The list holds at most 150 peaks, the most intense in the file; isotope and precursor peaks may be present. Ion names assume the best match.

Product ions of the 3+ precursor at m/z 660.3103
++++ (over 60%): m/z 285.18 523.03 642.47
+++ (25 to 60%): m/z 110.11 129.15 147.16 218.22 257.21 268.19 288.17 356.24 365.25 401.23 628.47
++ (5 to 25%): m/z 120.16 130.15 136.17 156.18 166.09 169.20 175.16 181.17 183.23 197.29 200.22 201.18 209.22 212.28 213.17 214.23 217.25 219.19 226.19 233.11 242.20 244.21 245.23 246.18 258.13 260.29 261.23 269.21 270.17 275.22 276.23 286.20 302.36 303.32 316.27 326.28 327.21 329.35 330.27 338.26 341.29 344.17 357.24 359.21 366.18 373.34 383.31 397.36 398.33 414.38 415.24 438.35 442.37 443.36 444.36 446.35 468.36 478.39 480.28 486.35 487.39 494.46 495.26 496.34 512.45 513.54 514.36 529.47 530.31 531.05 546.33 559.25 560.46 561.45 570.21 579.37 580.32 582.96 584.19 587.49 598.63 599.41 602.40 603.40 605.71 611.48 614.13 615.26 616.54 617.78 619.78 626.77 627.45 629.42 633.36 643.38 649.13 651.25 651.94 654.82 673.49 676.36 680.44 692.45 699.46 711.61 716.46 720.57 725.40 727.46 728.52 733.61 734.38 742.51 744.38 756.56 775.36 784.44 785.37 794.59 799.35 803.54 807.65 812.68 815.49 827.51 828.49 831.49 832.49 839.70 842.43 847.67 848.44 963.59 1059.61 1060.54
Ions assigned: imm(H) at 110.11, imm(F) at 120.16, y1-18 at 129.15, y1 at 147.16, y2-18 at 200.22, y2 at 218.22, a2 at 257.21, b2 at 285.18, b3-18 at 338.26, b3 at 356.24, b3 M+1 at 357.24, y3 at 365.25, y3 M+1 at 366.18, y4 at 478.39, y8^2 at 494.46, b5-18 at 496.34, y9^2 at 523.03, y5-18 at 561.45, y5 at 579.37, y10^2 at 598.63, y11^2 at 626.77, b6 at 628.47, b6 M+1 at 629.42, y12^2 at 676.36, y6-17 or a7 at 699.46, y6 at 716.46, b7 at 727.46, b8 at 784.44, b8 M+1 at 785.37, y15^2 at 812.68, y7 at 831.49, y7 M+1 at 832.49
Likeliest peptide: FHAGTNVGC[Trioxidation]GRDHTLFAK
Est. probability: 80%
Measured neutral mass: 1977.909 Da

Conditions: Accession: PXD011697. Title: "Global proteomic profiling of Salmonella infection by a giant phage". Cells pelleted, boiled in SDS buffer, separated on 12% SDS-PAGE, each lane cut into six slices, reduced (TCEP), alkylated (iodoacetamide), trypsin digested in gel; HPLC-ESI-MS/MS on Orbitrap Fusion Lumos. Recorded for this sample: organism: Salmonella enterica serovar Typhimurium; material: cells; medium: M9CA medium with glucose. Peptides were produced with trypsin as the protease. Instrument | Orbitrap Fusion Lumos. Fragment masses are of low resolution, good to about 0.5 m/z.